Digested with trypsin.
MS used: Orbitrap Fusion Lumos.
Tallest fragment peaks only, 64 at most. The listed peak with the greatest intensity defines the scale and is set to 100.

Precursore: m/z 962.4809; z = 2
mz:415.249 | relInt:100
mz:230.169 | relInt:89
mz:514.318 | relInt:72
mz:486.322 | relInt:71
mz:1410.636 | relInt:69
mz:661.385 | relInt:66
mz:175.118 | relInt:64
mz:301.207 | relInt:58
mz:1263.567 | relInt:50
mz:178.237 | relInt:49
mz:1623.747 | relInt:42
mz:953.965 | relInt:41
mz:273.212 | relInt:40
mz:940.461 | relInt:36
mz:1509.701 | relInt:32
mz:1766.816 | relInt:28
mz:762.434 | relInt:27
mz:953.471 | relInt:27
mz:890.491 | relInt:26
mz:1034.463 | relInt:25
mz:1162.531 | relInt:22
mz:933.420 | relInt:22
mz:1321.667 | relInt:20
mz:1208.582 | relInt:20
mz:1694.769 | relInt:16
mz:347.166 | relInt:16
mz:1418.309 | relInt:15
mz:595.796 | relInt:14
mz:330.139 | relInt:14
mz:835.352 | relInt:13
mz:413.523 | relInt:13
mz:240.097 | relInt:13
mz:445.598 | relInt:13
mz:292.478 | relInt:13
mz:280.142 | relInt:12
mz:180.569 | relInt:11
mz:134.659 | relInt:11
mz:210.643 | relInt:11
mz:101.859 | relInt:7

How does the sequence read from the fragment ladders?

The precursor ion (m/z 962.4809, charge 2+) has a neutral mass of 1922.947 Da.

Series: y; read from: C-terminus; start: water plus a proton (19.018):
y1 175.118: +156.100 = R
y3 347.166: +172.048 = a mass that would fit D + G
y(n) 933.420: +586.254 = an open gap
y(n) 1034.463: +101.043 = T
y(n) 1162.531: +128.068 = Q
y(n) 1263.567: +101.036 = T
y(n) 1410.636: +147.069 = F
y(n) 1509.701: +99.065 = V
y(n) 1623.747: +114.046 = N
Last y -> MH+ (whole peptide): 300.21 = A with the terminal +229.16

Stepping through the b ions from the N-terminus, beginning from a proton (1.007):
b1 301.207: +300.200 = A with the terminal +229.16
b2 415.249: +114.042 = N
b3 514.318: +99.069 = V
b4 661.385: +147.067 = F
b5 762.434: +101.049 = T
b6 890.491: +128.057 = Q
b(n) 1208.582: +318.091 = an open gap
b(n) 1321.667: +113.085 = L/I

From b 1208.582, y 933.420 and the neutral mass: 217.04 = a mass that would fit C(+57.02) + G
From b 1321.667, y 347.166 and the neutral mass: 256.13 = tentatively Q + Q

What the steps support is [+229.1629]-ANVFTQT[217.04 Da]L[256.13 Da][172.048 Da]R; they leave the rest open. Read L as L or I.

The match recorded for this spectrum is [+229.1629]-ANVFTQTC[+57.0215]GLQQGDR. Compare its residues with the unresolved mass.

Gap 217.04 -> C[+57.0215]G (217.052)
Gap 256.13 -> QQ (256.117)
Gap 172.048 -> GD (172.048)
The whole peptide comes to 1922.947 Da, against 1922.947 measured.

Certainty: 99%
Fragment matches: 175.118 -> y1, 230.169 -> cleaved tag, 273.212 -> a1, 301.207 -> b1, 330.139 -> y3-NH3, 347.166 -> y3, 415.249 -> b2, 486.322 -> a3, 514.318 -> b3, 661.385 -> b4, 762.434 -> b5, 890.491 -> b6, 933.420 -> y8, 953.471 -> precursor-H2O(2+), 953.965 -> precursor-NH3(2+), 1034.463 -> y9, 1162.531 -> y10, 1208.582 -> b9, 1263.567 -> y11, 1321.667 -> b10, 1410.636 -> y12, 1509.701 -> y13, 1623.747 -> y14